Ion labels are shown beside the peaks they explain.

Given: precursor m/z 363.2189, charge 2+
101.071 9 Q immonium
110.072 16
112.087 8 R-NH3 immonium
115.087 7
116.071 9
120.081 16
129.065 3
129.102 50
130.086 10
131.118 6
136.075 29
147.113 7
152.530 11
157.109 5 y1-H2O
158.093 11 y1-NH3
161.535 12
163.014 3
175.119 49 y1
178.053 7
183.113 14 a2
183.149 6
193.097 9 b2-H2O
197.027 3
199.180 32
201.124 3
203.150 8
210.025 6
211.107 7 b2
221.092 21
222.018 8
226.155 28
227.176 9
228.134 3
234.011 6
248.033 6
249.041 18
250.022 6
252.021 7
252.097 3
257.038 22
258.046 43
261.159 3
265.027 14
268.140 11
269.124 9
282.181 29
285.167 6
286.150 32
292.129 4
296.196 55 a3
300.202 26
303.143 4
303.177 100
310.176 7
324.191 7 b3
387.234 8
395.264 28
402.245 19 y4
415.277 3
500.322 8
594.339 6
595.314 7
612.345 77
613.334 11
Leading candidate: [Gln->pyro-Glu]-QVLGGLR
Reliability: likely
Neutral mass: 724.423 Da

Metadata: Species: Sus scrofa domesticus. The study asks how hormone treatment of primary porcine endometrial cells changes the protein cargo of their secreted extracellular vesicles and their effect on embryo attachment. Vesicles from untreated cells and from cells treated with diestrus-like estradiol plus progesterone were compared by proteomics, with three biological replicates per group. The sample: strain: primary endometrial cells; material: extracellular vesicles from cell culture medium; medium: DMEM without fetal bovine serum. Protein digestion was performed with trypsin. MS instrument: Q Exactive.